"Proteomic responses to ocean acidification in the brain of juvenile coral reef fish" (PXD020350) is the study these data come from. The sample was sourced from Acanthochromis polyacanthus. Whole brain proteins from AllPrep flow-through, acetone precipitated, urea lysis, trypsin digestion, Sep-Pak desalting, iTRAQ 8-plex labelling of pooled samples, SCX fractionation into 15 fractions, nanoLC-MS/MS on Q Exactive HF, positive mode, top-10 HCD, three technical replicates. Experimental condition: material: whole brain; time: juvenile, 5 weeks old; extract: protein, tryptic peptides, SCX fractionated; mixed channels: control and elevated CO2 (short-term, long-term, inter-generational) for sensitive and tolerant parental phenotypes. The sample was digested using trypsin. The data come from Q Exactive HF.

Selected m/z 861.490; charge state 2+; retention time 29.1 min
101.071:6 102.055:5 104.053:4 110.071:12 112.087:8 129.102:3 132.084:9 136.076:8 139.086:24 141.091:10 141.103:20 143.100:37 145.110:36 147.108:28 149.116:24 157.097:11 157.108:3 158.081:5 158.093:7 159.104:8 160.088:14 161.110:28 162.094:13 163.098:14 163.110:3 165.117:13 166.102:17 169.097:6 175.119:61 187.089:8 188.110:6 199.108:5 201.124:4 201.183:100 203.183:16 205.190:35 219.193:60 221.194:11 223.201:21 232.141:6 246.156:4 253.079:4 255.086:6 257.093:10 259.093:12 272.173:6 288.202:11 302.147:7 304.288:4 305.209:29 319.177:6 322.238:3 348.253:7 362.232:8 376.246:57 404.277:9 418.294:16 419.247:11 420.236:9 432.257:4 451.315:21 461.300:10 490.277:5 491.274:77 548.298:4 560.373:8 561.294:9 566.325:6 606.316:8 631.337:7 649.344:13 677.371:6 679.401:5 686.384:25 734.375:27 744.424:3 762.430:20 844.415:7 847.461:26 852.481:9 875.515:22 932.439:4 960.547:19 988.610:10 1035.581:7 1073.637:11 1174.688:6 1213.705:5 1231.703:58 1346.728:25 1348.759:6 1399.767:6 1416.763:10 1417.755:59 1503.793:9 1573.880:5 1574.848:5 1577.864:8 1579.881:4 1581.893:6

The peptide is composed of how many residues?
Number of residues: 15.

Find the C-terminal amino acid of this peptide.
R, arginine.

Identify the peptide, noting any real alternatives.
(+304.21)-ADGTLLLGASSLSGR, 99%

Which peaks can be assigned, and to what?
* 175.119 = y(1)
* 232.141 = y(2)
* 319.177 = y(3)
* 432.257 = y(4)
* 606.316 = y(6)
* 734.375 = y(8)
* 847.461 = y(9)
* 960.547 = y(10)
* 1073.637 = y(11)
* 1174.688 = y(12)
* 1231.703 = y(13)
* 1346.728 = y(14)
* 376.246 = b(1)
* 491.274 = b(2)
* 548.298 = b(3)
* 649.344 = b(4)
* 762.430 = b(5)
* 875.515 = b(6)
* 988.610 = b(7)
* 157.108 = y(1)-H2O
* 158.093 = y(1)-NH3
* 302.147 = y(3)-NH3
* 1213.705 = y(13)-H2O
* 631.337 = b(4)-H2O
* 744.424 = b(5)-H2O
* 348.253 = a(1)
* 852.481 = prec-H2O 2+
* 112.087 = immonium R-NH3

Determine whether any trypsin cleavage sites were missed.
Count: 0.

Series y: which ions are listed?
y1, y2, y3, y4, y6, y8, y9, y10, y11, y12, y13 and y14.

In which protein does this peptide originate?
Methylosome protein WDR77 (A0A3Q1F681), residues 36 to 50.